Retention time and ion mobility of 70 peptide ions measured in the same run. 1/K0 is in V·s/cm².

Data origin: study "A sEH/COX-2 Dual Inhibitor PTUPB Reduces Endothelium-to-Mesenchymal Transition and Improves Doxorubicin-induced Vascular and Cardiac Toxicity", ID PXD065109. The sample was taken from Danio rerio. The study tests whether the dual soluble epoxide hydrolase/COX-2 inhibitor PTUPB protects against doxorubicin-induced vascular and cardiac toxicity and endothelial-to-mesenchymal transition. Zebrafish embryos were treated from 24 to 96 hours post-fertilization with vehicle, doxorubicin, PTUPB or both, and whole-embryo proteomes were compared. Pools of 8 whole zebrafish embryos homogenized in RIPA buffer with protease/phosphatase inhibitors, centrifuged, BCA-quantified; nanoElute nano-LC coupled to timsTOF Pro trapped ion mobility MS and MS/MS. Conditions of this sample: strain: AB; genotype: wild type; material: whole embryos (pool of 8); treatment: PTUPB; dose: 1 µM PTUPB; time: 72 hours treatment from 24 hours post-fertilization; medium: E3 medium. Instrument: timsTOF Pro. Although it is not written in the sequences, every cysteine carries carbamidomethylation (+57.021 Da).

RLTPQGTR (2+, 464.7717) RT 17.3 min; 1/K0 = 0.788
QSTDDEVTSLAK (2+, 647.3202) RT 27.3 min; 1/K0 = 0.917
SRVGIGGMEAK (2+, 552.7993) RT 24.2 min; 1/K0 = 0.837
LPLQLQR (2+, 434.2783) RT 33.8 min; 1/K0 = 0.773
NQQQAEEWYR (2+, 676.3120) RT 27.8 min; 1/K0 = 0.910
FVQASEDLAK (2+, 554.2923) RT 27.2 min; 1/K0 = 0.865
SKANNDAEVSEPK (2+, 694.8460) RT 18.1 min; 1/K0 = 0.906
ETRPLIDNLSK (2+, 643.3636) RT 30.6 min; 1/K0 = 0.917
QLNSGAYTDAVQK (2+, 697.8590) RT 26.6 min; 1/K0 = 0.957
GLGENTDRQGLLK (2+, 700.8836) RT 27.7 min; 1/K0 = 0.972
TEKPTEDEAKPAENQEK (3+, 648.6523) RT 18.0 min; 1/K0 = 0.884
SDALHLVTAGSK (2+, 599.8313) RT 30.1 min; 1/K0 = 0.889
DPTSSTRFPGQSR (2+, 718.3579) RT 23.8 min; 1/K0 = 0.951
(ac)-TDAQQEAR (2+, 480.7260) RT 17.6 min; 1/K0 = 0.795
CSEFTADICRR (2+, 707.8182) RT 28.2 min; 1/K0 = 0.969
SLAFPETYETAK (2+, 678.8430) RT 57.0 min; 1/K0 = 0.934
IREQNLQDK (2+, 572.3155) RT 18.6 min; 1/K0 = 0.856
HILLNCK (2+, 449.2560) RT 23.7 min; 1/K0 = 0.777
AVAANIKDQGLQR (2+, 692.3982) RT 24.6 min; 1/K0 = 0.975
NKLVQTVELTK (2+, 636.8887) RT 31.1 min; 1/K0 = 0.907
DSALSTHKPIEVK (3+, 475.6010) RT 25.1 min; 1/K0 = 0.766
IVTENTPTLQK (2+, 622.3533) RT 27.2 min; 1/K0 = 0.898
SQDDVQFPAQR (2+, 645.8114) RT 28.0 min; 1/K0 = 0.873
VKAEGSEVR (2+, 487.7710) RT 15.8 min; 1/K0 = 0.798
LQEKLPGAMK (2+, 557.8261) RT 27.0 min; 1/K0 = 0.854
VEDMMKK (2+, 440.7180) RT 18.8 min; 1/K0 = 0.765
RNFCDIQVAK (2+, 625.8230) RT 27.9 min; 1/K0 = 0.904
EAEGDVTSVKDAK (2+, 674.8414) RT 20.3 min; 1/K0 = 0.958
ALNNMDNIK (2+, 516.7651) RT 26.5 min; 1/K0 = 0.824
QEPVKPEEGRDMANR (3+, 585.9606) RT 20.8 min; 1/K0 = 0.839
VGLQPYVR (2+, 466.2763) RT 31.9 min; 1/K0 = 0.806
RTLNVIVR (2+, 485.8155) RT 27.5 min; 1/K0 = 0.833
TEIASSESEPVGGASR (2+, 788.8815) RT 24.3 min; 1/K0 = 0.983
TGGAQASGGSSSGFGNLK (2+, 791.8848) RT 26.9 min; 1/K0 = 0.979
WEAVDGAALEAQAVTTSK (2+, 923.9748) RT 56.5 min; 1/K0 = 1.093
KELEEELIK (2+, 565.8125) RT 30.0 min; 1/K0 = 0.871
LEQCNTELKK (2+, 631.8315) RT 19.6 min; 1/K0 = 0.884
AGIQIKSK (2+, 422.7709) RT 20.4 min; 1/K0 = 0.760
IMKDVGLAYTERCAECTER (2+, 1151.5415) RT 63.1 min; 1/K0 = 1.160
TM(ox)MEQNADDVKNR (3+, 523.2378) RT 18.9 min; 1/K0 = 0.784
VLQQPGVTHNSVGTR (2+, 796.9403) RT 24.0 min; 1/K0 = 1.028
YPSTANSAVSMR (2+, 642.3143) RT 26.8 min; 1/K0 = 0.913
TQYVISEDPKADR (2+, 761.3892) RT 26.3 min; 1/K0 = 0.997
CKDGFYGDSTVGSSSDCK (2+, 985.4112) RT 24.8 min; 1/K0 = 1.091
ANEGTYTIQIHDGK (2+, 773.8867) RT 28.1 min; 1/K0 = 1.027
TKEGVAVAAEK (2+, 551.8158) RT 19.4 min; 1/K0 = 0.872
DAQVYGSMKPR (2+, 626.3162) RT 23.9 min; 1/K0 = 0.947
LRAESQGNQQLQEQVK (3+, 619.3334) RT 23.4 min; 1/K0 = 0.798
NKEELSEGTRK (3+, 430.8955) RT 15.8 min; 1/K0 = 0.718
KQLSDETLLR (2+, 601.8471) RT 29.0 min; 1/K0 = 0.897
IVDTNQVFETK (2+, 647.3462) RT 50.8 min; 1/K0 = 0.894
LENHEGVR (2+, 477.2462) RT 15.9 min; 1/K0 = 0.782
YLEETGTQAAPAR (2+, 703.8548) RT 24.5 min; 1/K0 = 0.942
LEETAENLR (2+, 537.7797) RT 24.2 min; 1/K0 = 0.841
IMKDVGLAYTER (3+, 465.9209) RT 67.7 min; 1/K0 = 0.764
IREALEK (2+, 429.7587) RT 19.5 min; 1/K0 = 0.777
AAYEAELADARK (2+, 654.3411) RT 26.1 min; 1/K0 = 0.945
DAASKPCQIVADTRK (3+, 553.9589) RT 24.4 min; 1/K0 = 0.797
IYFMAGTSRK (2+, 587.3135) RT 30.2 min; 1/K0 = 0.902
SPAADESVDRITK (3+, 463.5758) RT 24.1 min; 1/K0 = 0.733
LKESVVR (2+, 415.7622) RT 19.8 min; 1/K0 = 0.761
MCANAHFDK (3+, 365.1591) RT 21.2 min; 1/K0 = 0.691
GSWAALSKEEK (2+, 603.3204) RT 27.0 min; 1/K0 = 0.933
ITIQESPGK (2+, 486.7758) RT 24.3 min; 1/K0 = 0.787
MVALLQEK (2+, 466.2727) RT 34.9 min; 1/K0 = 0.780
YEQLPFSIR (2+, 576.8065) RT 65.0 min; 1/K0 = 0.846
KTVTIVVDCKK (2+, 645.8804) RT 23.5 min; 1/K0 = 0.919
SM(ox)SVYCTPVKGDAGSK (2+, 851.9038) RT 23.5 min; 1/K0 = 1.006
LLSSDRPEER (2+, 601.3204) RT 21.0 min; 1/K0 = 0.893
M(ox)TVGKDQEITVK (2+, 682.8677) RT 23.1 min; 1/K0 = 0.973